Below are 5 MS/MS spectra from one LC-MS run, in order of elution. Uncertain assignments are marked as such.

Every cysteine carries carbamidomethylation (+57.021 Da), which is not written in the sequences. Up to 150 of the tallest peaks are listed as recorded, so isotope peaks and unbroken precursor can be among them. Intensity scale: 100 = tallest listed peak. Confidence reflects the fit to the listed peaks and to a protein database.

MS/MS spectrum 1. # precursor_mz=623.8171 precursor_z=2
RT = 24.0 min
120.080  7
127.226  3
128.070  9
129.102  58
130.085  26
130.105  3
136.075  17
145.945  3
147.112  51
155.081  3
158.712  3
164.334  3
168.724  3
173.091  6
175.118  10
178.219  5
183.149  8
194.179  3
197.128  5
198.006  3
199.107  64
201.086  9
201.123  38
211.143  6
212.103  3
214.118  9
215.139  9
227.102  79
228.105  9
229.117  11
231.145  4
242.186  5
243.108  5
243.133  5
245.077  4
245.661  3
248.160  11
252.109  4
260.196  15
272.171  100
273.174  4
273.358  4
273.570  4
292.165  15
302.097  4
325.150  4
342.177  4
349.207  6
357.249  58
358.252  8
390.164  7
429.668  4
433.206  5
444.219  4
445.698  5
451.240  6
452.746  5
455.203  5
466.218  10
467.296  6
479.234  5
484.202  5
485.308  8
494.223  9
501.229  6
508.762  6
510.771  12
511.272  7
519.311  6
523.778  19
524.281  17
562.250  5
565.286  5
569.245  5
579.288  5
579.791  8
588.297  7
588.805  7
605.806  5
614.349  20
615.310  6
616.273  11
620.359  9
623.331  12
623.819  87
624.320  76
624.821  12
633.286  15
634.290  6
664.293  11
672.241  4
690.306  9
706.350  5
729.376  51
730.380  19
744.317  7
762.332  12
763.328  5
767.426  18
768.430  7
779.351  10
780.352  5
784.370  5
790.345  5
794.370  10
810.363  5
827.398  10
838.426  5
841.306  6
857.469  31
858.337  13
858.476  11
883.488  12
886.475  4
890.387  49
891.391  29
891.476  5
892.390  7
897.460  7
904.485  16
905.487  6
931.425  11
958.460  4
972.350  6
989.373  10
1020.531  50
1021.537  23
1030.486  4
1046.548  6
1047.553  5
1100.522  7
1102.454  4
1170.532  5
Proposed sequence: [+26.0157]-AEYKDEQPLK [medium]
Interpreted peaks:
147.112	y1
260.196	y2
357.249	y3
485.308	y4
614.349	y5
729.376	y6
857.469	y7
1020.531	y8
510.771	y8^2
227.102	b2
390.164	b3
633.286	b5
762.332	b6
890.387	b7
445.698	b7^2
494.223	b8^2
1100.522	b9
129.102	y1-18
130.085	y1-17
242.186	y2-18
467.296	y4-18
501.229	b4-17
744.317	b6-18
199.107	a2
615.310	precursor-17^2
623.819	precursor^2
183.149	internal PL-28
211.143	internal PL
245.077	internal DE
292.165	internal YK
136.075	imm Y
130.105	y1-18 13C
228.105	b2 13C
358.252	y3 13C
511.272	y8^2 13C
624.320	precursor^2 13C
624.821	precursor^2 13C2
634.290	b5 13C
730.380	y6 13C
858.476	y7 13C
891.391	b7 13C
892.390	b7 13C2
1021.537	y8 13C

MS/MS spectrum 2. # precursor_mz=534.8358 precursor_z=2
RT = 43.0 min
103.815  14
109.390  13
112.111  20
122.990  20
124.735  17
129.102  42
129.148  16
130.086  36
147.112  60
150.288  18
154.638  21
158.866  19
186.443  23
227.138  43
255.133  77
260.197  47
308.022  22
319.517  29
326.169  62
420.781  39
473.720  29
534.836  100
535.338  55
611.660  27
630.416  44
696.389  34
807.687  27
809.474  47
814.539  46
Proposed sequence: [+26.0157]-LDAIKEILK [fairly high]
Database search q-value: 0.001; Order taken from the database: L1-D2, K5-E6
Interpreted peaks:
147.112	y1
260.197	y2
630.416	y5
814.539	y7
255.133	b2
326.169	b3
696.389	b6
809.474	b7
129.102	y1-18
130.086	y1-17
112.111	a1
227.138	a2
534.836	precursor^2
535.338	precursor^2 13C

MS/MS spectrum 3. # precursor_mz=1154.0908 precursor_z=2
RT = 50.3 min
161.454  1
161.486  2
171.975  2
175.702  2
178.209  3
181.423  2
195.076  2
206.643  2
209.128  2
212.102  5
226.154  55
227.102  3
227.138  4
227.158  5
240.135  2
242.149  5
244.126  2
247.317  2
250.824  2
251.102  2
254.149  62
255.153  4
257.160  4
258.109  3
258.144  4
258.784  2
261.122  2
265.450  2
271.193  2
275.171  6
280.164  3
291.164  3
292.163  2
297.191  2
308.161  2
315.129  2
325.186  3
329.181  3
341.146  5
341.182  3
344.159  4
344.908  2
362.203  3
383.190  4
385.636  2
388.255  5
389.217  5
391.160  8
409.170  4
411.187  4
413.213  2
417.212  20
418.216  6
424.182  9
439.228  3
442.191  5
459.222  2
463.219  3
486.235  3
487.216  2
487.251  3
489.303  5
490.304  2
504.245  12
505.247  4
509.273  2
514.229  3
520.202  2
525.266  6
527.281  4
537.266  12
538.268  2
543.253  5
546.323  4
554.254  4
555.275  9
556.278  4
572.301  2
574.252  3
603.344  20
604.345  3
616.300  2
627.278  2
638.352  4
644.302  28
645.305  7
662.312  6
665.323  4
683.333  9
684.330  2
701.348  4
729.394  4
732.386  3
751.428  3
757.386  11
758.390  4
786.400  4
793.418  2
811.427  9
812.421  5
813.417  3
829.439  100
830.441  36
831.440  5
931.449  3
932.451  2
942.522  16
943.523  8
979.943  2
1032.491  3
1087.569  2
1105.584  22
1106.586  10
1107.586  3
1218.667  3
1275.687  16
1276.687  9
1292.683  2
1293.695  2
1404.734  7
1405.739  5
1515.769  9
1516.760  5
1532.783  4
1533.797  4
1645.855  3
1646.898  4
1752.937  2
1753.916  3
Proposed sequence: [+26.0157]-NIYSGTIQEGIYLPEGGTIQK [fairly high]
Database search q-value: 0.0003; Order taken from the database: N1-I2, G5-T6, Q20-K21
Interpreted peaks:
275.171	y2
388.255	y3
489.303	y4
546.323	y5
603.344	y6
732.386	y7
829.439	y8
942.522	y9
1105.584	y10
1218.667	y11
1275.687	y12
638.352	y12^2
1404.734	y13
1532.783	y14
254.149	b2
417.212	b3
504.245	b4
662.312	b6
1032.491	b9
257.160	y2-18
258.144	y2-17
811.427	y8-18
1087.569	y10-18
1515.769	y14-17
486.235	b4-18
487.216	b4-17
543.253	b5-18
644.302	b6-18
757.386	b7-18
226.154	a2
389.217	a3
227.102	internal PE
242.149	internal IQ
251.102	internal YS
258.109	internal QE
315.129	internal QEG
329.181	internal GGTI
341.146	internal PEGG
409.170	internal YSGT
442.191	internal PEGGT
463.219	internal EGIY
555.275	internal PEGGTI
227.158	a2 13C
255.153	b2 13C
418.216	b3 13C
490.304	y4 13C
505.247	b4 13C
556.278	internal PEGGTI 13C
604.345	y6 13C
645.305	b6-18 13C
758.390	b7-18 13C
830.441	y8 13C
831.440	y8 13C2
943.523	y9 13C
1106.586	y10 13C
1107.586	y10 13C2
1276.687	y12 13C
1405.739	y13 13C
1516.760	y14-17 13C
1533.797	y14 13C

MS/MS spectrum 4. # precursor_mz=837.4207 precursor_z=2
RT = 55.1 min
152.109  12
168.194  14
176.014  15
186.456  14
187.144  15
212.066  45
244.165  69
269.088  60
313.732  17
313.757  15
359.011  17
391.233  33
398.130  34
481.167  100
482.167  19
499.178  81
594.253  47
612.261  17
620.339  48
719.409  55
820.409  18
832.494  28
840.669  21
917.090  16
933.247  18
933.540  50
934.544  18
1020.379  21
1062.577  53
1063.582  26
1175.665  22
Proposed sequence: N[-17.0265]NGETLETIVTQFPK [very low]; NN[-17.0265]GETLETIVTQFPK [very low]
These differ only in where the modification sits.
Interpreted peaks under the best match:
244.165	y2
391.233	y3
620.339	y5
719.409	y6
832.494	y7
933.540	y8
1062.577	y9
1175.665	y10
212.066	b2
269.088	b3
398.130	b4
499.178	b5
612.261	b6
481.167	b5-18
594.253	b6-18
482.167	b5-18 13C
934.544	y8 13C
1063.582	y9 13C

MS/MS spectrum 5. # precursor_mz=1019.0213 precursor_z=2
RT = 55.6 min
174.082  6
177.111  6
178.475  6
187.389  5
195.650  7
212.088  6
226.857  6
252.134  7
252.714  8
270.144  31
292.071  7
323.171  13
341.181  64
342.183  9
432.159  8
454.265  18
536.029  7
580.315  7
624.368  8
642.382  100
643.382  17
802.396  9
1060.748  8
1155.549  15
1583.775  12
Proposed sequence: [+42.0106]-INAILSDLPDDADPPSLTK [low]
Interpreted peaks:
642.382	y6
1155.549	y11
1583.775	y15
270.144	b2
341.181	b3
454.265	b4
624.368	y6-18
252.134	b2-18
323.171	b3-18
342.183	b3 13C
643.382	y6 13C

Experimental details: Organism: Flavobacterium johnsoniae UW101. Sample conditions: strain: UW101; extract: SDS-PAGE gel bands, trypsin digest. Digestion enzyme: trypsin. The instrument in this experiment was Orbitrap Fusion Lumos.